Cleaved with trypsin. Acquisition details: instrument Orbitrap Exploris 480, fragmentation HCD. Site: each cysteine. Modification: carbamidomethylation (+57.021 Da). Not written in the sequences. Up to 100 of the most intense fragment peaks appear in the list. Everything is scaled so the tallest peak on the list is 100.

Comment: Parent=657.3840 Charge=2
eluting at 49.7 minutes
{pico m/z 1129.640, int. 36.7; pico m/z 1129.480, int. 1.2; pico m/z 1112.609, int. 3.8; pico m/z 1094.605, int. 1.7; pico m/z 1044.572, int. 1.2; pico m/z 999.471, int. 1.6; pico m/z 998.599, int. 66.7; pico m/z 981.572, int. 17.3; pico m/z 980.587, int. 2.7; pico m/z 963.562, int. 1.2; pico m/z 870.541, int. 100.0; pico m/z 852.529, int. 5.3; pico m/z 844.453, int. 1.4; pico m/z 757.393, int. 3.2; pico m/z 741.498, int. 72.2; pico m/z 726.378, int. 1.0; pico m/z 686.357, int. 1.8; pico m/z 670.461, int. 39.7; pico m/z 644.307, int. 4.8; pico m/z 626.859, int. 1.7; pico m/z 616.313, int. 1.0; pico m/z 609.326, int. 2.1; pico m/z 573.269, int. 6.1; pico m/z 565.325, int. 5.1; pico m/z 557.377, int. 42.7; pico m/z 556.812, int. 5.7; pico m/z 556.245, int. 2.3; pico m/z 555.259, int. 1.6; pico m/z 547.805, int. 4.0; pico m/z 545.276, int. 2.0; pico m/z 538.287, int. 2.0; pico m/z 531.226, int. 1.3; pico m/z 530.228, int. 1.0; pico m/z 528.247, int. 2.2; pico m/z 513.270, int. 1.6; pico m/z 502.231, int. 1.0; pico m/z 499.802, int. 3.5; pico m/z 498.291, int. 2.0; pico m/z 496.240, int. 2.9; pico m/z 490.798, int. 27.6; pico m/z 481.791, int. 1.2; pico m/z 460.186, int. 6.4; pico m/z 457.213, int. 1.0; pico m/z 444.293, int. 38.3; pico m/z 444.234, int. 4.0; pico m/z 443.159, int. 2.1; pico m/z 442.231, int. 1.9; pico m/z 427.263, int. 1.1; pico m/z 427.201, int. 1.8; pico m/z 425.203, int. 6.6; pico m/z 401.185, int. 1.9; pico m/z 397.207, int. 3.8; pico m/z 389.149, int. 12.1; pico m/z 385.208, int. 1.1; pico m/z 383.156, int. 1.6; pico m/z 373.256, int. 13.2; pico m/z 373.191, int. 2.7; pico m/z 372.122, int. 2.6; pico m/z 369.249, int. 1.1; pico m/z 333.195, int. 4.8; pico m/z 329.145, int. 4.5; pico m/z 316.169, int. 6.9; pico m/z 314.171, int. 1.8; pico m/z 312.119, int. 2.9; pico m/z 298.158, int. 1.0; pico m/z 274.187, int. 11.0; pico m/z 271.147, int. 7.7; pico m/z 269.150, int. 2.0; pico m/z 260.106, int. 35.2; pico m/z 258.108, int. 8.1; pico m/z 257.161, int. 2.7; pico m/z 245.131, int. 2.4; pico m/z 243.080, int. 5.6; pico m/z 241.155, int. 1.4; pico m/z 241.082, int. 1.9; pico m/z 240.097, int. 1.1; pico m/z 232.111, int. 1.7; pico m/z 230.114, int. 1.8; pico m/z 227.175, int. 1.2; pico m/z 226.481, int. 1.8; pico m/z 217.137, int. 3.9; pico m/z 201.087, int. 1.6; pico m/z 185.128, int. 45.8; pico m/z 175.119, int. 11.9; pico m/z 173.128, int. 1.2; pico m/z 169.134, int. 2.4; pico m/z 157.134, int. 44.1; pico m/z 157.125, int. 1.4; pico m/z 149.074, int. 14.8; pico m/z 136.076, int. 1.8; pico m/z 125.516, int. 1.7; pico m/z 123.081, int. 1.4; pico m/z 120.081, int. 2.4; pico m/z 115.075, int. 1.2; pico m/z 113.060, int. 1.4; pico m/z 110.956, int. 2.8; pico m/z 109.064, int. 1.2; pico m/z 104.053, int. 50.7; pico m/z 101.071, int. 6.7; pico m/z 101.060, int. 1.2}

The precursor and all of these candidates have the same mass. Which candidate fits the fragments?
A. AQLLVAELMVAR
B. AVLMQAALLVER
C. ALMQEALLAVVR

Final answer: C, ALMQEALLAVVR.

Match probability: 99%
Identified fragments:
- 870.54: y8
- 741.50: y7
- 998.60: y9
- 104.05: M immonium
- 185.13: b2
- 157.13: a2
- 557.38: y5
- 670.46: y6
- 444.29: y4
- 1129.64: y10
- 260.11: MQ internal
- 490.80: y9-H2O 2+
- 981.57: y9-NH3
- 373.26: y3
- 389.15: MQE internal
- 175.12: y1
- 274.19: y2
- 258.11: QE internal
- 316.17: b3
- 101.07: Q immonium
- 460.19: MQEA internal
- 573.27: b5
- 556.81: y10-NH3 2+
- 852.53: y8-H2O
- 565.33: y10 2+
- 644.31: b6
- 329.15: QEA internal
- 217.14: LM-CO internal
- 1112.61: y10-NH3
- 499.80: y9 2+
- 757.39: b7
- 980.59: y9-H2O
- 373.19: LMQ internal
- 257.16: y2-NH3
- 245.13: LM internal
- 556.25: b5-NH3
- 545.28: a5
- 442.23: QEAL internal
- 314.17: EAL internal
- 427.20: b4-NH3
- 230.11: QE-CO internal
- 232.11: MQ-CO internal
- 555.26: b5-H2O
- 201.09: EA internal
- 227.18: LL internal
- 369.25: ALLA internal
- 427.26: y4-NH3
- 240.10: QE-H2O internal
- 502.23: LMQE internal
- 616.31: a6
- 298.16: b3-H2O